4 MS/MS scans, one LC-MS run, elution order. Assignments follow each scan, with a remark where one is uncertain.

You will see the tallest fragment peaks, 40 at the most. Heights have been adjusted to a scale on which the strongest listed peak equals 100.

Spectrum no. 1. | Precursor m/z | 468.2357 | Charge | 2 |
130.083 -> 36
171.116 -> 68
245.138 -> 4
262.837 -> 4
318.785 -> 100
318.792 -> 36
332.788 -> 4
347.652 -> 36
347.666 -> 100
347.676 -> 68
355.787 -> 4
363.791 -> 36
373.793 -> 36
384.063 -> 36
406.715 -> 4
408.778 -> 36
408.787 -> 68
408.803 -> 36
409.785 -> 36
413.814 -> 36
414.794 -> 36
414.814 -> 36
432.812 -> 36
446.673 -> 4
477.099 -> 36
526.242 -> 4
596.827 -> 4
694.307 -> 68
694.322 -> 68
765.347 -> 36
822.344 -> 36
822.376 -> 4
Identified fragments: 526.24 = y4 | 694.32 = y6 +PA | 347.67 = y6 2+ | 765.35 = y7 +A | 822.38 = y8 +G | 171.12 = b2 +IG
Putative peptide: IGAPAM[+31.9898]TSR
Match confidence: strong
Stretches of unproven order: P4-A5, M6-R9

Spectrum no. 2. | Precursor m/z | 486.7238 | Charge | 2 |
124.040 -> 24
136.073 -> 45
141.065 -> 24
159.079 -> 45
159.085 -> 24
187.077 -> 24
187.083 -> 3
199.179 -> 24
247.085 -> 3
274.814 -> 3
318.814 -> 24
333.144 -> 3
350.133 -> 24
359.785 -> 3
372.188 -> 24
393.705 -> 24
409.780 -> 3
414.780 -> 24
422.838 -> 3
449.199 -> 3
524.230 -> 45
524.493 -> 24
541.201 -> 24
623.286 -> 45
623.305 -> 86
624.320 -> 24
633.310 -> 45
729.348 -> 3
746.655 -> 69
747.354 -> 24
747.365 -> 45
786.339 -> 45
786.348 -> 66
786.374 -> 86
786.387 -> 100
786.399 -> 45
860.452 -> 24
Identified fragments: 524.23 = y4 | 623.31 = y5 +V | 786.37 = y6 +Y | 187.08 = b2 +GE | 350.13 = b3 +Y | 449.20 = b4 +V | 159.08 = a2 | 541.20 = internal YVDM[+31.9898]
Putative peptide: GEYVDM[+31.9898]VK
Match confidence: weak

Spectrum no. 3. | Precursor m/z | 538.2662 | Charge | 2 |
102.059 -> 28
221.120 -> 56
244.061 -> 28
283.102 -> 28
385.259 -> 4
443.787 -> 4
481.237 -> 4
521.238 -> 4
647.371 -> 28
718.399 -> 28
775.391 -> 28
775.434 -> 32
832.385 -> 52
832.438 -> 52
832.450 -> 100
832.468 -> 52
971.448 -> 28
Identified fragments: 385.26 = y3 +PIR | 647.37 = y5 +M[+31.9898]V | 718.40 = y6 +A | 775.43 = y7 +G | 832.44 = y8 +G | 481.24 = y9 2+ +E | 283.10 = b3-H2O | 102.06 = immonium E
Putative peptide: NEGGAM[+31.9898]VPIR
Match confidence: strong
Stretches of unproven order: M6-V7, P8-R10

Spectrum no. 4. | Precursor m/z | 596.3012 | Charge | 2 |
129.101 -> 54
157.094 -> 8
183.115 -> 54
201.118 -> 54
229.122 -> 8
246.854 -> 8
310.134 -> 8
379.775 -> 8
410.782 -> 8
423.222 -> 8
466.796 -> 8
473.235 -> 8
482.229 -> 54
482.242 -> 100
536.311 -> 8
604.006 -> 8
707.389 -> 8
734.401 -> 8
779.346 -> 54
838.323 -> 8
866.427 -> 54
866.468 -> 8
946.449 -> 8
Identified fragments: 310.13 = y2 +M[+31.9898]K | 423.22 = y3 +L | 536.31 = y4 +I | 866.43 = y8 | 482.24 = y9 2+ +P | 229.12 = b2 +EV | 129.10 = y1-H2O | 946.45 = y9-NH3 | 473.24 = y9-H2O 2+ | 201.12 = a2
Putative peptide: EVPSGDAILM[+31.9898]K
Match confidence: strong
Stretches of unproven order: E1-V2, S4-A7, M10-K11

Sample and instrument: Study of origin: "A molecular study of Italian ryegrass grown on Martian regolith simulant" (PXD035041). Origin (species): Lolium multiflorum. Recorded for this sample: material: root. The peptides result from digestion with trypsin. The instrument used was TripleTOF 6600.